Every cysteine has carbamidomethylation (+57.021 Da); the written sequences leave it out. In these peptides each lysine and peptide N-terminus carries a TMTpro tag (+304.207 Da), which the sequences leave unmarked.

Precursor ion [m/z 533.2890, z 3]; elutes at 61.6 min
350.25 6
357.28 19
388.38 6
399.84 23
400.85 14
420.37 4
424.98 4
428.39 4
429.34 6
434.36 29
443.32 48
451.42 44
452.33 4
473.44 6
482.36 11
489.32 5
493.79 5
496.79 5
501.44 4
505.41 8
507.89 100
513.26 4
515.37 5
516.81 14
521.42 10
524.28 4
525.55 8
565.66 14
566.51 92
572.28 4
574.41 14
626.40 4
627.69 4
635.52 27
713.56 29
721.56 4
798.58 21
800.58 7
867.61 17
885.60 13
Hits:
1. MAQYSFDK - 0.99
Molecular formula: C60[13C]14H114N12[15N]4O20S
Calculated mass: 1596.8467 Da
Share of listed intensity explained: 81%
Cleavages seen: 5 of 7
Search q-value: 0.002
Protein's organism: Homo sapiens
Observed mass: 1596.845 Da
Fragment annotation: {"507.89": "b6-H2O²⁺", "566.51": "y2", "443.32": "b5²⁺", "451.42": "y1", "713.56": "y3", "434.36": "b5-H2O²⁺ or y1-NH3", "635.52": "b3", "399.84": "b4²⁺", "798.58": "b4", "357.28": "y3²⁺", "867.61": "b5-H2O", "516.81": "b6²⁺", "574.41": "b7²⁺", "565.66": "b7-H2O²⁺", "885.60": "b5", "482.36": "y5²⁺", "800.58": "y4", "452.33": "y1+i"}

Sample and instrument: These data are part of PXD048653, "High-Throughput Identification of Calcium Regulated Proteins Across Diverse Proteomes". The sample analysed here came from Homo sapiens. Sample conditions: strain: HEK293T; material: cell lysate, soluble fraction after heating; treatment: thermal gradient 42-62 °C (PISA). For digestion, trypsin was used. Recorded with CID fragmentation (instrument: Orbitrap Eclipse). The fragment scans are low resolution (about ±0.5 m/z).